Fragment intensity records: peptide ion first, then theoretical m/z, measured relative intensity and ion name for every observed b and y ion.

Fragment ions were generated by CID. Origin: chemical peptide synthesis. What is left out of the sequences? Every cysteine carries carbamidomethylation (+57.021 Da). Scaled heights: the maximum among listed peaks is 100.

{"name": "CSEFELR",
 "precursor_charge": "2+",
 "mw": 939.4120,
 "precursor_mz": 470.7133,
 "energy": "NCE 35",
 "peakList": {"175.119": [19, "y1"],"248.070": [37, "b2"],"288.203": [72, "y2"],"377.113": [35, "b3"],"417.246": [49, "y3"],"524.181": [7, "b4"],"564.314": [93, "y4"],"653.224": [19, "b5"],"693.357": [100, "y5"],"766.308": [5, "b6"],"780.389": [16, "y6"]}}

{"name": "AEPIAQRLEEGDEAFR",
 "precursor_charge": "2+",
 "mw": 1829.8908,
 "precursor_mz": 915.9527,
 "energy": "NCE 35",
 "peakList": {"393.224": [5, "y3"],"504.777": [2, "b9++"],"522.267": [29, "y4"],"637.294": [2, "y5"],"655.323": [2, "b12++"],"694.315": [15, "y6"],"710.844": [1, "y12++"],"766.421": [3, "b7"],"767.386": [2, "y13++"],"815.913": [100, "y14++"],"823.358": [10, "y7"],"879.505": [3, "b8"],"880.434": [2, "y15++"],"952.401": [3, "y8"],"1008.547": [9, "b9"],"1065.485": [6, "y9"],"1137.590": [11, "b10"],"1194.611": [1, "b11"],"1309.638": [30, "b12"],"1438.681": [5, "b13"],"1509.718": [2, "b14"],"1656.786": [4, "b15"]}}

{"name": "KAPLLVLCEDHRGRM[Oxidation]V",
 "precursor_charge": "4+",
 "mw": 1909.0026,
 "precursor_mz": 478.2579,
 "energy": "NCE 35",
 "peakList": {"257.806": [2, "y6+++"],"311.718": [3, "b6++"],"368.260": [2, "b7++"],"386.206": [14, "y6++"],"392.506": [5, "y9+++"],"410.276": [7, "b4"],"430.201": [35, "y10+++"],"443.719": [4, "y7++"],"448.275": [1, "b8++"],"463.224": [24, "y11+++"],"500.919": [2, "y12+++"],"508.241": [14, "y8++"],"523.360": [29, "b5"],"538.613": [2, "y13+++"],"549.303": [2, "b14+++"],"570.964": [25, "y14+++"],"588.256": [80, "y9++"],"594.643": [15, "y15+++"],"598.315": [2, "b15+++"],"622.429": [20, "b6"],"644.798": [100, "y10++"],"694.332": [25, "y11++"],"735.513": [2, "b7"],"750.874": [4, "y12++"]}}

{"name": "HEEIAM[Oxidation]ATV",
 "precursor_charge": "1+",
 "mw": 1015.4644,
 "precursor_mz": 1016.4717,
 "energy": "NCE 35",
 "peakList": {"396.151": [9, "b3"],"437.206": [2, "y4"],"509.235": [27, "b4"],"580.273": [36, "b5"],"621.328": [4, "y6"],"727.308": [49, "b6"],"750.370": [5, "y7"],"798.345": [100, "b7"],"879.413": [5, "y8"],"899.393": [78, "b8"]}}

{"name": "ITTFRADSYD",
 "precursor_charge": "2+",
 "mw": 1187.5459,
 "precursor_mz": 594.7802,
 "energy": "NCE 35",
 "peakList": {"215.139": [16, "b2"],"297.108": [20, "y2"],"384.140": [10, "y3"],"403.214": [2, "b7++"],"437.190": [2, "y7++"],"446.730": [2, "b8++"],"463.255": [4, "b4"],"487.714": [12, "y8++"],"499.167": [6, "y4"],"528.261": [44, "b9++"],"538.238": [6, "y9++"],"570.204": [8, "y5"],"619.356": [16, "b5"],"690.393": [14, "b6"],"726.305": [12, "y6"],"805.420": [38, "b7"],"873.374": [20, "y7"],"892.452": [46, "b8"],"974.421": [100, "y8"],"1055.516": [18, "b9"],"1075.469": [14, "y9"]}}